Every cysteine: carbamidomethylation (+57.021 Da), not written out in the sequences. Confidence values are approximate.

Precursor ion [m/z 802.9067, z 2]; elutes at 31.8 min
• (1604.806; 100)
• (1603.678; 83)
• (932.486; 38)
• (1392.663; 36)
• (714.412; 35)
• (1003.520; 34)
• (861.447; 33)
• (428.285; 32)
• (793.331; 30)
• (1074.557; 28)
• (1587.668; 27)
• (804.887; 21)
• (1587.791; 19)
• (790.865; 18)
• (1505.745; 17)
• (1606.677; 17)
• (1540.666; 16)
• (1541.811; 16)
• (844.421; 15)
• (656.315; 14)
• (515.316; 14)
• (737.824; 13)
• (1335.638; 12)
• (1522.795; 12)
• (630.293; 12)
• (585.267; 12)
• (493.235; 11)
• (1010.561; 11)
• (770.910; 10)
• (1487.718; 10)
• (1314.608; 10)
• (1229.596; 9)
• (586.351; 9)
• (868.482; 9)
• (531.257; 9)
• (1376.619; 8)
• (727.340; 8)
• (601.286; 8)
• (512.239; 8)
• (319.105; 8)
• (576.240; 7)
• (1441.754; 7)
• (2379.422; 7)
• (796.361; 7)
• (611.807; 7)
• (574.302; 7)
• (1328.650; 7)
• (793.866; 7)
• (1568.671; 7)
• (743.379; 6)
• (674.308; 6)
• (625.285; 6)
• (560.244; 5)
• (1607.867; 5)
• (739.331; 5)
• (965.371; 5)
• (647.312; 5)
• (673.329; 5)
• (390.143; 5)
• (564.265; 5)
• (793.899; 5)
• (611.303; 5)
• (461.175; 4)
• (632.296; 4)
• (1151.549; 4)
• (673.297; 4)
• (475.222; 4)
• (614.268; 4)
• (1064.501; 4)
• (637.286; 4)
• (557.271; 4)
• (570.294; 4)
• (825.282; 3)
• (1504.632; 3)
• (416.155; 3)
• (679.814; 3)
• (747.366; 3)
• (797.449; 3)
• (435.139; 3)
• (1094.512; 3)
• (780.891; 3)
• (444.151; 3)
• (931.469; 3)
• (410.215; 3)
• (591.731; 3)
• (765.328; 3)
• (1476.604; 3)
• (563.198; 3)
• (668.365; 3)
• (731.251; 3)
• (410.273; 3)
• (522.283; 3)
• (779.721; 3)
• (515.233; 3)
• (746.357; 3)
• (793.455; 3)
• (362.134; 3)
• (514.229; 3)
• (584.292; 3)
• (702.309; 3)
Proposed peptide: VIGNM(ox)AAAM(ox)GAASPALK
Conf.: 99%
Mods: oxidation on M5 and oxidation on M9
Chemical formula: C67H117N19O22S2
Precursor error: -4.6 ppm
Intensity explained: 48%
Cleavages seen: 12 of 16
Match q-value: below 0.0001
Precursor neutral mass: 1603.799 Da
Residues the ladder does not order: G10-A11, P14-K17
Peak annotations: {"1604.806": "prec", "932.486": "y10", "1392.663": "y15", "714.412": "y8", "1003.520": "y11", "861.447": "y9", "428.285": "y4", "1074.557": "y12", "1505.745": "y16", "844.421": "y9-NH3", "515.316": "y5", "1335.638": "y14", "585.267": "b6-NH3", "1010.561": "y12-CH4SO", "770.910": "prec-CH4SO++", "1487.718": "y16-H2O", "586.351": "y6", "868.482": "y10-CH4SO", "531.257": "b5", "727.340": "b8-NH3", "319.105": "internal-GNM(ox)", "611.807": "y13++ 13C", "1328.650": "y15-CH4SO", "673.329": "b7", "390.143": "internal-GNM(ox)A", "793.899": "prec-H2O++", "611.303": "y13++", "797.449": "y9-CH4SO", "410.273": "y4-H2O", "514.229": "b5-NH3", "584.292": "b6-H2O"}

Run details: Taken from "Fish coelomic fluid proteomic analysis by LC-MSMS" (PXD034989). Proteins were subjected to digestion with trypsin. MS instrument: timsTOF Pro.